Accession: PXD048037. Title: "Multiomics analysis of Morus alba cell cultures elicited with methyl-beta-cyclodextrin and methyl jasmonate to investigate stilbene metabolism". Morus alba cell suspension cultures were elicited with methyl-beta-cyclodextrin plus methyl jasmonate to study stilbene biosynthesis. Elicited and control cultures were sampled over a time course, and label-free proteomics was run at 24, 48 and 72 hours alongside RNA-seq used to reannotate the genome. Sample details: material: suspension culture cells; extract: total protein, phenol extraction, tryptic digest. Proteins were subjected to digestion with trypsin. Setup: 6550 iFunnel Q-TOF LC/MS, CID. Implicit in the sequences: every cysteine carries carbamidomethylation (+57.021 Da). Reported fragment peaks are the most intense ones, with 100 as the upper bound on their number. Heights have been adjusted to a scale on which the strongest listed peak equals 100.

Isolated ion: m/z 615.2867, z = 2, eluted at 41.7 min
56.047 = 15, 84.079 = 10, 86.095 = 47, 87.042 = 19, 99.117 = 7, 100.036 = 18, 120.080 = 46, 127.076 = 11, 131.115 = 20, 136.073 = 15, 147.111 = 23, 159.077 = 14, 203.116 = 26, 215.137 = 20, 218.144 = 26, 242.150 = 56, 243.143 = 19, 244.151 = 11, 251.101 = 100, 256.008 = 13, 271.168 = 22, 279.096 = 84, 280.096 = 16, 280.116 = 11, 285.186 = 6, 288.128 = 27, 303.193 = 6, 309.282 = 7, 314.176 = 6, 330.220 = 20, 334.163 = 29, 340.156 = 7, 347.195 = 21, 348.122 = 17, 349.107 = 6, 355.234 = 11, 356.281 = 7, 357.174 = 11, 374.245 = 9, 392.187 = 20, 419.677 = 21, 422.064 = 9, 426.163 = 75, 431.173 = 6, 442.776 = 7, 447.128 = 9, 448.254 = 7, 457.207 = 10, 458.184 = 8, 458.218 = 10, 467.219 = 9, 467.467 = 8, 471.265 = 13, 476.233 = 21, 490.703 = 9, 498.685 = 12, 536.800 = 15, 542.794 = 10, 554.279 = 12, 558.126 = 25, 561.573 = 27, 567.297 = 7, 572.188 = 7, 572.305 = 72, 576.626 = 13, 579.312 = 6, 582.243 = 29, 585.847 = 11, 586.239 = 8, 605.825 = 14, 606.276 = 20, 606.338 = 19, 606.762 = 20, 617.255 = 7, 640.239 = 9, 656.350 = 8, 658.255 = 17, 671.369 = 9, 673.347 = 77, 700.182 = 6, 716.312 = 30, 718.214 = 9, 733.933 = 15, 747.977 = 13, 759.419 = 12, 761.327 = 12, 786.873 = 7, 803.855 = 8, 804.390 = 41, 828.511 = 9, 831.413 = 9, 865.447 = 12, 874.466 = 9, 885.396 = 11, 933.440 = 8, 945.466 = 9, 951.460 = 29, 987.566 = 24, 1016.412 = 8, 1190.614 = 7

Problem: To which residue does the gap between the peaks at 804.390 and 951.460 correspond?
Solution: The step is 147.070; phenylalanine (F) has residue mass 147.068 and matches it.

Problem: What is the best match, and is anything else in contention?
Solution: DYFMTPQEAK
Posterior probability: 90%

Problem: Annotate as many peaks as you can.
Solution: 120.080 = immonium F, 136.073 = immonium Y, 147.111 = y1, 251.101 = a2, 279.096 = b2, 347.195 = y3, 426.163 = b3, 458.218 = y4-NH3, 476.233 = y8(2+), 572.305 = y5, 606.276 = prec-H2O(2+), 606.762 = prec-NH3(2+), 640.239 = b5-H2O, 658.255 = b5, 673.347 = y6, 804.390 = y7, 933.440 = y8-H2O, 951.460 = y8

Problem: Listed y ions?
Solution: y1, y3, y5, y6, y7 and y8.

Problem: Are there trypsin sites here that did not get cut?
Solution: No, none.

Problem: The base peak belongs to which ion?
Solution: It is a2 at m/z 251.101: the first 2 residues (DY), charge 1+, minus CO.

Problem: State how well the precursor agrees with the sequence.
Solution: The m/z calculates to 615.2790, so the error is +12.5 ppm.